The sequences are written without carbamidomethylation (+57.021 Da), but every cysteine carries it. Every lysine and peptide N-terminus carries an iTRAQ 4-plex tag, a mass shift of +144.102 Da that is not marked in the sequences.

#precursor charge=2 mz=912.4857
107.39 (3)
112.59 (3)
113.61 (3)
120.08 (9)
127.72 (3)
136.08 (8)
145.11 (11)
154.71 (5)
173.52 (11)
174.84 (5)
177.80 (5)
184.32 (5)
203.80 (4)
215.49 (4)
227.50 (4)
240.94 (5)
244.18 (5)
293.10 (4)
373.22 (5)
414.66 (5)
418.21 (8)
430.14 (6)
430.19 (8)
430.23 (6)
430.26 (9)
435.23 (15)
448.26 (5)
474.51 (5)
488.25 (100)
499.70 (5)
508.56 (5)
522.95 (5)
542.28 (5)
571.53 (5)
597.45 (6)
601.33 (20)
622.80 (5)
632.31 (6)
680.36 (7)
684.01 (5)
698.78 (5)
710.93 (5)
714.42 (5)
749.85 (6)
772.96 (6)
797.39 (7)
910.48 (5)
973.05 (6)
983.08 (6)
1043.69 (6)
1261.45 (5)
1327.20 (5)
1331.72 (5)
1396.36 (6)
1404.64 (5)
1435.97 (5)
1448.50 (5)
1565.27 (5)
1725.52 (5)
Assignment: VEDIIEAINTFPYR
Reliability: 99%
Modifications: only the fixed ones | Formula: C81[13C]3H130N19[15N]O25 | Error: -1.0 ppm | Explained intensity: 44% | Cleavages seen: 8 of 13 | Neutral mass: 1822.957 Da
Ion assignments:
488.25 b3
601.33 b4
435.23 y3
145.11 whole tag
120.08 Imm-F
418.21 y3-NH3
136.08 Imm-Y
797.39 y6
373.22 b2
714.42 b5
244.18 b1
910.48 y7

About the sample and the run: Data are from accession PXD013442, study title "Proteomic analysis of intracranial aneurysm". Sampled organism(s): Homo sapiens. The sample: material: brain vessel tissue; groups in itraq mix: control and three intracranial aneurysm subgroups (pooled). Protease: trypsin. Acquisition: HCD on LTQ Orbitrap.